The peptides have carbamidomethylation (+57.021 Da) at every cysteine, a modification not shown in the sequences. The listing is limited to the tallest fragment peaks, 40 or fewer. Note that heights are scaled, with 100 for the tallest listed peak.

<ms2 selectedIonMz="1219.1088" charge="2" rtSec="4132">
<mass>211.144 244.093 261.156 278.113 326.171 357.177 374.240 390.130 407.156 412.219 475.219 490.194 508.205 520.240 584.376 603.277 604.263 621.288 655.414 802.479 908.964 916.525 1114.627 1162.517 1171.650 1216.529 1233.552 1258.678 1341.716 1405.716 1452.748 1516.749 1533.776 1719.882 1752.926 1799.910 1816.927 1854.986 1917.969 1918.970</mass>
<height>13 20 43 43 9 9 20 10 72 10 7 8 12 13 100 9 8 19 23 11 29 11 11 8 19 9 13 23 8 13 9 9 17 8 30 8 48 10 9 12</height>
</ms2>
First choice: YNEITPSVQM[Oxidation]SGPTNFAPLINK - secure
Monoisotopic mass: 2436.1995 Da | Backbone bonds with an ion: 16 of 21 | Protein: Copine, putative (EHI_140260, C4M474) | Residues: 145-166 | Protein's organism: Entamoeba histolytica | Precursor neutral mass: 2436.203 Da | Residues the ladder does not order: Y1-N2, S7-V8, P13-T14, P18-L19, N21-K22
Peak labels: {"y2": 261.156, "y3": 374.240, "y5": 584.376, "y6": 655.414, "y7": 802.479, "y8": 916.525, "y10": 1114.627, "y11": 1171.650, "y12": 1258.678, "y13": 1405.716, "y14": 1533.776, "y16": 1719.882, "y17": 1816.927, "y17^2": 908.964, "y18": 1917.969, "b2": 278.113, "b3": 407.156, "b4": 520.240, "b5": 621.288, "y13-CH4SO": 1341.716, "y14-NH3": 1516.749, "y17-CH4SO": 1752.926, "y17-NH3": 1799.910, "b3-NH3": 390.130, "b5-H2O": 603.277, "b5-NH3": 604.263, "b10-NH3": 1162.517, "int PL": 211.144, "int NE": 244.093, "int NEI": 357.177, "int PSVQ": 412.219, "y18 13C": 1918.970}

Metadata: Organism: Entamoeba histolytica HM-1:IMSS. The sample: strain: HM-1:IMSS; material: trophozoites; genotype: HA-EhRacM overexpression; treatment: DSP crosslinking; medium: BIS medium; extract: anti-HA co-immunoprecipitation eluate. Proteins were proteolysed with trypsin. The mass spectrometer was Orbitrap Fusion Lumos.